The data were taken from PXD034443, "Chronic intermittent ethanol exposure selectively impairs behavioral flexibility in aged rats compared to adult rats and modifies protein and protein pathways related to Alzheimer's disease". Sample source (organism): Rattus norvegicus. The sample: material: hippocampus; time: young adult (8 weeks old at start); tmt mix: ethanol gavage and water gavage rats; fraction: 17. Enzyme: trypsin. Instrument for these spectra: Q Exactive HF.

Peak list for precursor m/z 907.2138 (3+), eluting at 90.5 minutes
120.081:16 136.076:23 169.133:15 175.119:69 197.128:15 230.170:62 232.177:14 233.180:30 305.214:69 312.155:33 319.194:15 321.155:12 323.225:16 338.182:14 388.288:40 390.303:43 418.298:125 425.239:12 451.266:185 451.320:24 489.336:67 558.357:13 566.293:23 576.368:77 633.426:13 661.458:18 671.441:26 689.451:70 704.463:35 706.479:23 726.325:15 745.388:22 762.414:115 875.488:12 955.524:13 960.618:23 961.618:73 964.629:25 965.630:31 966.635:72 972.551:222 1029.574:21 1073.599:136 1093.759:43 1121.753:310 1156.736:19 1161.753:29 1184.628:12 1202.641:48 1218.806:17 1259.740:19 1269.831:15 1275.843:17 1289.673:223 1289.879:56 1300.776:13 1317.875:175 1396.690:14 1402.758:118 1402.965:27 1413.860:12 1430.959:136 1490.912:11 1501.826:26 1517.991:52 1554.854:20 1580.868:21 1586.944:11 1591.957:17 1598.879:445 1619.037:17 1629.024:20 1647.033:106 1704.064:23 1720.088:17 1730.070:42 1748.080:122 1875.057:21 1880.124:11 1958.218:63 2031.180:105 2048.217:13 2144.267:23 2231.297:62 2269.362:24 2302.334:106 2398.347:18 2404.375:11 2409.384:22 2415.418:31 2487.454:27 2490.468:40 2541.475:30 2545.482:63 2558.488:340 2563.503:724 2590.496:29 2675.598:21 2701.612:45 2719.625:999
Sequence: (+304.21)-IASIK(+304.21)PVISETPLPVDLYR
Conf.: 0.99
Elemental formula: C114[13C]14H213N25[15N]4O34
Mass error: +0.5 ppm
Matched intensity: 69%
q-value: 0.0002
From protein: Teneurin-2 (Tenm2, Q9R1K2)
Protein's organism: Rattus norvegicus
Neutral mass: 2718.620 Da
Residues whose order the peaks leave open: P12-L13, P14-V15
Explained peaks:
immonium Y	136.076
int(PV-CO)	169.133
y1	175.119
int(PV)	197.128
intact tag	305.214
int(PVD)	312.155
y2-NH3	321.155
y2	338.182
a1	390.303
b1	418.298
int(LPVD)	425.239
y3	451.266
b2	489.336
b3-H2O	558.357
y4	566.293
b3	576.368
int(SIK(+304.21))	633.426
a4	661.458
b4-H2O	671.441
b4	689.451
int(ASIK(+304.21))	704.463
y6-NH3	745.388
y6	762.414
y8-NH3	955.524
y8	972.551
y9	1073.599
a5	1093.759
b5	1121.753
y10-H2O	1184.628
y10	1202.641
b6	1218.806
y11	1289.673
a7	1289.879
b7	1317.875
y12	1402.758
a8	1402.965
b8	1430.959
y13	1501.826
b9	1517.991
y14-H2O	1580.868
y14	1598.879
a10	1619.037
b10-H2O	1629.024
b10	1647.033
a11	1720.088
b11-H2O	1730.070
b11	1748.080
b13	1958.218
y15	2031.180
y16	2144.267
y17	2231.297
b16	2269.362
y18	2302.334
parent	2719.625